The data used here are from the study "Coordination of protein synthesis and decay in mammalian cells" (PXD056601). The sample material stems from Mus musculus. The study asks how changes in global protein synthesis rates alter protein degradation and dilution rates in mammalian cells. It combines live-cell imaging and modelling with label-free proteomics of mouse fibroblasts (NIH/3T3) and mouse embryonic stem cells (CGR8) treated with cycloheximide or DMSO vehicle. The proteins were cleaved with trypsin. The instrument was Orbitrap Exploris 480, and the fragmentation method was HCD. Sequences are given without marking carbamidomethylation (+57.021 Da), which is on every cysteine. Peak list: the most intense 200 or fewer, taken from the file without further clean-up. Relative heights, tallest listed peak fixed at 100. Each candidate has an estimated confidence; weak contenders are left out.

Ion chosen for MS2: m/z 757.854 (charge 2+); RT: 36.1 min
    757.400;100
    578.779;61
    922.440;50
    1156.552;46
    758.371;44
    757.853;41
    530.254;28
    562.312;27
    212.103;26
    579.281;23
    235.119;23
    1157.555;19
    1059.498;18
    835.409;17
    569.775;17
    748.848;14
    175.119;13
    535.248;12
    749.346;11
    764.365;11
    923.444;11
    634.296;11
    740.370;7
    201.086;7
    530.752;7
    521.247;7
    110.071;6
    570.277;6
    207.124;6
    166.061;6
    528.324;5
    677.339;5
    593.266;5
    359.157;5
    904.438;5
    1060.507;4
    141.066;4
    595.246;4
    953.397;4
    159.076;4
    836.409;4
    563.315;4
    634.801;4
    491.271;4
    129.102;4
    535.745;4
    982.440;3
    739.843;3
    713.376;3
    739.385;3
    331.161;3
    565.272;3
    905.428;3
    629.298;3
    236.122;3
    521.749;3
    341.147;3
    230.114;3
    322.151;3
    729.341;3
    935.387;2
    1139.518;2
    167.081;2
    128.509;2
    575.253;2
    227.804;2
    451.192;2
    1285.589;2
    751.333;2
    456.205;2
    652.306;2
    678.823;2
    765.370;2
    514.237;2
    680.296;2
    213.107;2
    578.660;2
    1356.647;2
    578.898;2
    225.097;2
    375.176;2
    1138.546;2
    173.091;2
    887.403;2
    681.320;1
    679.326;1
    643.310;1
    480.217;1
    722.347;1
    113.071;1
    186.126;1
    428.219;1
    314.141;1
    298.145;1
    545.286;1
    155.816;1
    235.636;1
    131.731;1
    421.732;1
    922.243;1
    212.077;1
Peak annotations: 175.119 y1, 491.271 y4, 562.312 y5, 677.339 y6, 764.365 y7, 835.409 y8, 922.440 y9, 1059.498 y10, 530.254 y10^2+, 1156.552 y11, 578.779 y11^2+, 1285.589 y12, 643.310 y12^2+, 1356.647 y13, 678.823 y13^2+, 729.341 y14^2+, 159.076 b2, 230.114 b3, 359.157 b4, 456.205 b5, 593.266 b6, 680.296 b7, 751.333 b8, 953.397 b10, 545.286 y5-NH3, 904.438 y9-H2O, 905.428 y9-NH3, 521.247 y10-H2O^2+, 1138.546 y11-H2O, 1139.518 y11-NH3, 569.775 y11-H2O^2+, 634.296 y12-H2O^2+, 141.066 b2-H2O, 212.103 b3-H2O, 341.147 b4-H2O, 575.253 b6-H2O, 935.387 b10-H2O, 331.161 a4, 565.272 a6, 652.306 a7, 748.848 prec-H2O^2+, 757.853 prec^2+, 173.091 internal TA, 201.086 internal AE, 207.124 internal PH-CO, 225.097 internal HS, 235.119 internal PH, 322.151 internal PHS, 451.192 internal EPHS, 480.217 internal PHSAS, 595.246 internal PHSASD, 110.071 imm. H, 213.107 b3-H2O isotope, 236.122 internal PH isotope, 521.749 y10-H2O^2+ isotope, 530.752 y10^2+ isotope, 563.315 y5 isotope, 570.277 y11-H2O^2+ isotope, 579.281 y11^2+ isotope, 634.801 y12-H2O^2+ isotope, 679.326 y13^2+ isotope, 749.346 prec-H2O^2+ isotope, 765.370 y7 isotope, 836.409 y8 isotope, 923.444 y9 isotope, 1060.507 y10 isotope, 1157.555 y11 isotope
Candidates, best first:
  GTAEPHSASDAGMKR - 99%
Mods: none
Elemental formula: C60H99N21O23S
Monoisotopic mass: 1513.6943 Da
Intensity explained: 73%
Cleavages seen: 12 of 14
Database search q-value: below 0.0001
Organism: Mus musculus